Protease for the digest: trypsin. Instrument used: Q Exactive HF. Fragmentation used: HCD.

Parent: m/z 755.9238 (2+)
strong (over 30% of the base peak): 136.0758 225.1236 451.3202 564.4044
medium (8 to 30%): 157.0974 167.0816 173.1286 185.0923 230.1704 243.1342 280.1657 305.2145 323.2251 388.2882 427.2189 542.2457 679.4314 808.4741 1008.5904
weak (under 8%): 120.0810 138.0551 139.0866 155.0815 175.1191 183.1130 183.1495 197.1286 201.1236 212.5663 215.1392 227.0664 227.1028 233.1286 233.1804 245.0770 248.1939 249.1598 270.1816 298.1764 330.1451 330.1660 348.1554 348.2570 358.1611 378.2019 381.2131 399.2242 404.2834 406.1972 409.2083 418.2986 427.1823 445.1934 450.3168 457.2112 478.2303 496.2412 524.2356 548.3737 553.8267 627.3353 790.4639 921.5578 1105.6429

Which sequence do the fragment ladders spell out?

The precursor at m/z 755.9238, charge 2+, has a neutral mass of 1509.833 Da.

From the C-terminus, the y series, with water plus one proton (19.018) as its origin:
y1 451.3202: +432.3024 = K(+304.21)
y2 564.4044: +113.0842 = L/I
y3 679.4314: +115.0270 = D
y4 808.4741: +129.0427 = E
y5 921.5578: +113.0837 = L/I
y6 1008.5904: +87.0326 = S
y7 1105.6429: +97.0525 = P
Step from the final y ion to the whole peptide (MH+): 405.20 = a gap, left open

b series (read from the N-terminus; start 1.007, a proton):
b2 243.1342: +242.1269 = perhaps E + L/I (order unknown)
b3 406.1972: +163.0630 = Y

That gives <242.1269>YPSLEDLK[TMTpro]; these steps do not settle the rest. Mass does not tell L from I, so L stands for either.

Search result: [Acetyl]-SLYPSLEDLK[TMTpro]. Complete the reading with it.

242.1269 = [Acetyl]-SL (calculated 242.127)
Whole peptide: calculated 1509.825 Da, measured 1509.833.

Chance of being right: 99%
Peak annotations: 451.3202 (y1 +K[TMTpro]), 564.4044 (y2 +L), 679.4314 (y3 +D), 808.4741 (y4 +E), 921.5578 (y5 +L), 1008.5904 (y6 +S), 1105.6429 (y7 +P), 243.1342 (b2 +[Acetyl]-SL), 406.1972 (b3 +Y), 790.4639 (y4-H2O), 225.1236 (b2-H2O), 215.1392 (a2), 378.2019 (a3), 157.0974 (PS-CO internal), 167.0816 (PS-H2O internal), 173.1286 (SL-CO internal), 183.1130 (SL-H2O internal), 185.0923 (PS internal), 201.1236 (SL internal), 227.0664 (ED-H2O internal), 245.0770 (ED internal), 280.1657 (PSL-H2O internal), 298.1764 (PSL internal), 330.1451 (YPS-H2O internal), 330.1660 (SLE internal), 348.1554 (YPS internal), 358.1611 (LED internal), 427.2189 (PSLE internal), 445.1934 (SLED internal), 542.2457 (PSLED internal), 136.0758 (imm(Y)), 305.2145 (tag ion)